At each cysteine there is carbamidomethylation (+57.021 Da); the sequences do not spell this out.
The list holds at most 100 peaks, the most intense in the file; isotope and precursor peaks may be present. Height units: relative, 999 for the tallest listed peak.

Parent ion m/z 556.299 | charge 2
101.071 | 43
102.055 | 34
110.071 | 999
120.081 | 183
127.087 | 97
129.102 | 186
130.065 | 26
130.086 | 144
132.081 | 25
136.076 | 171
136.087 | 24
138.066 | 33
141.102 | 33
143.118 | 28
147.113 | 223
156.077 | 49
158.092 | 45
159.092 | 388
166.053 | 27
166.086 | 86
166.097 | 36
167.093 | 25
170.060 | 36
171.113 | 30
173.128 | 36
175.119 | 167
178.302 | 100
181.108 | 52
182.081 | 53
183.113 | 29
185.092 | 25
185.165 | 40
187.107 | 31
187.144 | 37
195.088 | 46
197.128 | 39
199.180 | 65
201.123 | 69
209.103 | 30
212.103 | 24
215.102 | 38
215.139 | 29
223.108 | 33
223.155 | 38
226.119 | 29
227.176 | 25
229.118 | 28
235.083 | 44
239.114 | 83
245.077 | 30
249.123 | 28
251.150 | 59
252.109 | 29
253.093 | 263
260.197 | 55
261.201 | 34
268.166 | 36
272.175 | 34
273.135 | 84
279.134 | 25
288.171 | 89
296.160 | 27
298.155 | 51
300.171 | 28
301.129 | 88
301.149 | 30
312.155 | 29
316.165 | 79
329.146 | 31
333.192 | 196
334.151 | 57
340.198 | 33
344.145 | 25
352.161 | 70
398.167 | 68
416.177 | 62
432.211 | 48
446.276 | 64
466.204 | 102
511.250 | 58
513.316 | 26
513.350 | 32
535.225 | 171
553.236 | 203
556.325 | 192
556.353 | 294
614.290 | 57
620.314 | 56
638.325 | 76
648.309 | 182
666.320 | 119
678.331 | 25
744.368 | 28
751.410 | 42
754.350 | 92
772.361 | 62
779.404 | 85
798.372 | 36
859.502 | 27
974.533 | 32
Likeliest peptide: HDVNSILWK - almost certain
Modifications: none; Elemental formula: C51H78N14O14; Matched intensity: 53%; Backbone bonds with an ion: 8 of 8; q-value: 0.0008; Observed mass: 1110.583 Da; Peptide ends: one end was not made by the enzyme; Stretches of unproven order: none
What each peak is:
- 110.071: imm. H
- 129.102: y1-H2O+
- 130.086: y1-NH3+
- 147.113: y1+
- 159.092: imm. W
- 173.128: int(SI-CO)
- 183.113: int(SI-H2O)
- 187.107: int(DV-CO)
- 199.180: int(IL-CO)
- 201.123: int(SI)
- 215.102: int(DV)
- 227.176: int(IL)
- 235.083: b2-H2O+
- 253.093: b2+
- 272.175: int(LW-CO)
- 300.171: int(LW)
- 301.149: int(VNS)
- 316.165: y2-NH3+
- 329.146: int(DVN)
- 333.192: y2+
- 334.151: b3-H2O+
- 352.161: b3+
- 416.177: int(DVNS)
- 446.276: y3+
- 466.204: b4+
- 535.225: b5-H2O+
- 553.236: b5+
- 638.325: a6+
- 648.309: b6-H2O+
- 666.320: b6+
- 751.410: a7+
- 779.404: b7+
- 859.502: y7+
- 974.533: y8+

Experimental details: organism=Scylla paramamosain. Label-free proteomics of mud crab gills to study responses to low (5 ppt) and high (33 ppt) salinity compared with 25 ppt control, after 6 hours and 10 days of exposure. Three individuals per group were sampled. The proteins underwent trypsin digestion. Instrument and fragmentation method: Orbitrap Fusion Lumos, HCD.